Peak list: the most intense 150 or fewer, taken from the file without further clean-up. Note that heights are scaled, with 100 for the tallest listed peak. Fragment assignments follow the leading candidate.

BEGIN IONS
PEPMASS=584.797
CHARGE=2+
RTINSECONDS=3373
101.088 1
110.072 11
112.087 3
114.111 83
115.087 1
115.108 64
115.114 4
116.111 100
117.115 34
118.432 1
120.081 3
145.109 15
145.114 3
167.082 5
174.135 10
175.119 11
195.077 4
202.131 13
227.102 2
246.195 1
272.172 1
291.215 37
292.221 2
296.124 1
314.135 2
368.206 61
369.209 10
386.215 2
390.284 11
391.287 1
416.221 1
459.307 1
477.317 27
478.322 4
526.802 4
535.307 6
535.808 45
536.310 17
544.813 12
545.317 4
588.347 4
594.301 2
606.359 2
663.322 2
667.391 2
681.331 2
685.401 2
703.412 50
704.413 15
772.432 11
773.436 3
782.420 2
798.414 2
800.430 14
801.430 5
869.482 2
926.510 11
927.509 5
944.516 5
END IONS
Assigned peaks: 291.22 is y1 +K(itraq4); 390.28 is y2 +V; 477.32 is y3 +S; 606.36 is y4 +E; 703.41 is y5 +P; 202.13 is b1 +(itraq4)-G; 459.31 is y3-H2O; 588.35 is y4-H2O; 685.40 is y5-H2O; 772.43 is y6-H3PO4; 869.48 is y7-H3PO4; 368.21 is b3-H3PO4; 594.30 is b5-H3PO4; 681.33 is b6-H3PO4; 174.14 is a1; 535.81 is parent-H3PO4^2+; 227.10 is int PE; 296.12 is int PES-H2O; 314.14 is int PES; 145.11 is whole tag; 114.11 is tag reporter; 115.11 is tag reporter; 115.11 is tag reporter; 116.11 is tag reporter; 117.12 is tag reporter; 292.22 is y1 13C; 369.21 is b3-H3PO4 13C; 391.29 is y2 13C; 478.32 is y3 13C; 536.31 is parent-H3PO4^2+ 13C; 704.41 is y5 13C; 773.44 is y6-H3PO4 13C
Best candidate: (itraq4)-GPS(ph)PESVK(itraq4) (secure)
Mods: an iTRAQ 4-plex tag on the N-terminus, phosphorylation on S3 and an iTRAQ 4-plex tag on K8
Chemical formula: C42[13C]6H82N11[15N]2O18P
Intensity explained: 84%
Backbone bonds with an ion: 6 of 7
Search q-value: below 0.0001
Taxon: Mus musculus
Precursor neutral mass: 1167.579 Da
Order not shown by the fragments: P2-S3

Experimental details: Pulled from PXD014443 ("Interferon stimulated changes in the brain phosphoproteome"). The specimen is from Mus musculus. Sample conditions: material: primary astrocytes; extract: singly phosphorylated peptides; fraction: 2. Proteolysis: trypsin. Mass spectrometer used: Q Exactive.